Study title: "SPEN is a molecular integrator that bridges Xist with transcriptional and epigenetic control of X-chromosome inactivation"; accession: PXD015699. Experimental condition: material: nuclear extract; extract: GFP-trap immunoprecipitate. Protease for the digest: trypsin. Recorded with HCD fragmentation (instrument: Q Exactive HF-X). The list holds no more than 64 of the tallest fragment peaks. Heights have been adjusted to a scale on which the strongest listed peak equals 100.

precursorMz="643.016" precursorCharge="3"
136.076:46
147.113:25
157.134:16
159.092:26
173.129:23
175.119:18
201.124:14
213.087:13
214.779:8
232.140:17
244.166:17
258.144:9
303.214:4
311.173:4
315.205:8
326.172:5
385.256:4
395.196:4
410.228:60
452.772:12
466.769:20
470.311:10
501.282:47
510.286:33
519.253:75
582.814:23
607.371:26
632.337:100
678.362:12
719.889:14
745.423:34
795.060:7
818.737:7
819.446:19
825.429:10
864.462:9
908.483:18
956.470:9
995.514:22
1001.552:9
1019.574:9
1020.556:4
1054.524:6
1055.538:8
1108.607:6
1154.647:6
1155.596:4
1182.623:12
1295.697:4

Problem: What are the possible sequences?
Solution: SLLRHPDISYILGTEGR (near certain, 99%)

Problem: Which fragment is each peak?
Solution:
y1	175.119
y2	232.140
y5	519.253
y6	632.337
y7	745.423
y8	908.483
y9	995.514
y10	1108.607
b2	201.124
b4	470.311
b5	607.371
b7	819.446
b7^2+	410.228
b8^2+	466.769
b9	1019.574
b9^2+	510.286
b10	1182.623
b11	1295.697
b9-H2O	1001.552
b9-H2O^2+	501.282
b10-H2O^2+	582.814
a2	173.129
internal PD	213.087
internal PDI	326.172
Y immonium	136.076
Another precursor seems to contribute: QTVMFSATFPR, charge 2, m/z 642.82; its peaks: y6 678.362, y7 825.429, y8 956.470, y9 1055.538